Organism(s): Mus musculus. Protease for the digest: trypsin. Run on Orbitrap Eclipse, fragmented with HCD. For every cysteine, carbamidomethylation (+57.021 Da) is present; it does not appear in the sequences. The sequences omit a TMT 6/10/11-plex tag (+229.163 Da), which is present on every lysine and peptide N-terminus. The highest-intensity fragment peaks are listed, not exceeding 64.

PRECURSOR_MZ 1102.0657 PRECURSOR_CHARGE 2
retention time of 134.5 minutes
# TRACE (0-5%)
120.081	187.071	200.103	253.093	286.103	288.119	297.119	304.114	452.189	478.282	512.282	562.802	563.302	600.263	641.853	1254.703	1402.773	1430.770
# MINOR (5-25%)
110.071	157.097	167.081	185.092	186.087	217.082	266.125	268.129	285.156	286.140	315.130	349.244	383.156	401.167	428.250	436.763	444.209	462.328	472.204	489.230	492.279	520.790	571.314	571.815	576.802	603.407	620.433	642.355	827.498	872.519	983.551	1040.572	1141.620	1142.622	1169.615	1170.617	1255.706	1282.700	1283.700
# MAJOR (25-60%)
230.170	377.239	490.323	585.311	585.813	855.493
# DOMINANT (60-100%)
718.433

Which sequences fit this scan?
FLLDHQGELFPSTDAQGV (almost certain, 99%)

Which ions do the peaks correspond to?
b4	718.433
b2	490.323
tag ion	230.170
b1	377.239
b5	855.493
internal PSTD	401.167
b8 iso1	1170.617
imm. H	110.071
b3	603.407
b8	1169.615
a5	827.498
b6	983.551
a8 iso1	1142.622
y3-H2O	285.156
internal QGE	315.130
a1	349.244
internal PS	185.092
b9 iso1	1283.700
a8	1141.620
b7	1040.572
internal TD	217.082
y5-NH3	472.204
y3-NH3	286.140
a2	462.328
internal PS-H2O	167.081
internal HQ	266.125
y5	489.230
a9 iso1	1255.706
internal QG	186.087
b9	1282.700
y2-H2O	157.097
internal GE	187.071
b9++	641.853
internal STD	304.114
internal AQ	200.103
internal HQGE	452.189
imm. F	120.081
internal TDA	288.119
internal DH	253.093
internal STD-H2O	286.103
internal QGE-H2O	297.119
a9	1254.703
internal PSTDAQ	600.263

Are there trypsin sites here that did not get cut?
Zero missed sites.

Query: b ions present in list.
b1, b2, b3, b4, b5, b6, b7, b8 and b9.

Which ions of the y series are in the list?
y5.